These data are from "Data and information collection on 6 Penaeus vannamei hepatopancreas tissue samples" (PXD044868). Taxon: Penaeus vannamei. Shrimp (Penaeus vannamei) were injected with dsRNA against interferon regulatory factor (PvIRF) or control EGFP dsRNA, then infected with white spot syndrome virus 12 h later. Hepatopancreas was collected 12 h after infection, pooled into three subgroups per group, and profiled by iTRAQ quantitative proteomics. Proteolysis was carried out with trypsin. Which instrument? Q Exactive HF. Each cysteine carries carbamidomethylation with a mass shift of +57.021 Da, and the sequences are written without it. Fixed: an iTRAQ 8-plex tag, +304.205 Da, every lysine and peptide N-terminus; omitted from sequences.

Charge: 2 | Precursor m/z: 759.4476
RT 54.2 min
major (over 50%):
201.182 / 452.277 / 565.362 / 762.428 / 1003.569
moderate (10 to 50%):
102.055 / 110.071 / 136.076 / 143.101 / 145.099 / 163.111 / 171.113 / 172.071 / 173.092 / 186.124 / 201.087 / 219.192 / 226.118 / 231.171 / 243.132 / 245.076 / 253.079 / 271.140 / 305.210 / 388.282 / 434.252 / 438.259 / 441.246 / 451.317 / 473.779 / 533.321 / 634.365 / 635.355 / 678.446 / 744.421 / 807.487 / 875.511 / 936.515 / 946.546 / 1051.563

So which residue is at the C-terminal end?
That is leucine or isoleucine (L/I).

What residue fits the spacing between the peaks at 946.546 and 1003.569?
The observed gap, 57.023, agrees with the residue mass of glycine (G), 57.021.

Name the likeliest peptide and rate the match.
EVTQLAGIGNVL
Match confidence: confident, 99%

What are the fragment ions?
1003.569 = b7; 762.428 = b4; 875.511 = b5; 946.546 = b6; 434.252 = b1; 102.055 = Imm-E; 533.321 = b2; 305.210 = tag ion; 271.140 = int(GNV); 634.365 = b3; 231.171 = y2; 744.421 = b4-H2O

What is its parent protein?
Barrier-to-autointegration factor-like protein (C7M84_000469, A0A423TWF5), residues 20 to 31.

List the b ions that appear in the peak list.
b1, b2, b3, b4, b5, b6 and b7.

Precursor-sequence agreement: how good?
The error is +2.6 ppm, given a calculated m/z of 759.4457.

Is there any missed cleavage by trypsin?
No missed cleavages.